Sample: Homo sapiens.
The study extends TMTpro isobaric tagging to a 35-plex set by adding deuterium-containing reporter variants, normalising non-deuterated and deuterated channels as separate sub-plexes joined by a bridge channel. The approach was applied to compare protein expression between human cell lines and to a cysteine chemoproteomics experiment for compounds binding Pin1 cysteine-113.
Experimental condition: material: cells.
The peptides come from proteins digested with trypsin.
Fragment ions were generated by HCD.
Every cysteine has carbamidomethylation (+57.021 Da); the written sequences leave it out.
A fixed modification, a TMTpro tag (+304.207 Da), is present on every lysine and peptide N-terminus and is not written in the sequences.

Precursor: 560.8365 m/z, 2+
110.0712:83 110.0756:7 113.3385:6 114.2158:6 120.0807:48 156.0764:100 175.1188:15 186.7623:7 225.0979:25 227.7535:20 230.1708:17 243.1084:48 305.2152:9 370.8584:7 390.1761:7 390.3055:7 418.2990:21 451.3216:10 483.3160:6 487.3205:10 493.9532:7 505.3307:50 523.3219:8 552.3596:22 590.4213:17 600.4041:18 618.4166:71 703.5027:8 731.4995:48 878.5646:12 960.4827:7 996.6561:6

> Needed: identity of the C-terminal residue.
Histidine (H)

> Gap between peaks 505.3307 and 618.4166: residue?
Peak-to-peak difference 113.0859; matches leucine or isoleucine (L/I), residue mass 113.0841.

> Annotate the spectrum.
| m/z | ion |
|---|---|
| 110.0712 | immonium H |
| 120.0807 | immonium F |
| 156.0764 | y1 |
| 225.0979 | y2-18 |
| 243.1084 | y2 |
| 305.2152 | tag ion |
| 390.1761 | y3 |
| 390.3055 | a1 |
| 418.2990 | b1 |
| 487.3205 | b2-18 |
| 505.3307 | b2 |
| 590.4213 | a3 |
| 600.4041 | b3-18 |
| 618.4166 | b3 |
| 703.5027 | a4 |
| 731.4995 | b4 |
| 878.5646 | b5 |

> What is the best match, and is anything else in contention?
LSLIFSH
ID confidence: almost certain

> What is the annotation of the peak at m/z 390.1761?
m/z 390.1761 = y3; the last 3 residues (FSH), charge 1+.

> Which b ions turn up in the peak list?
b1, b2, b3, b4 and b5.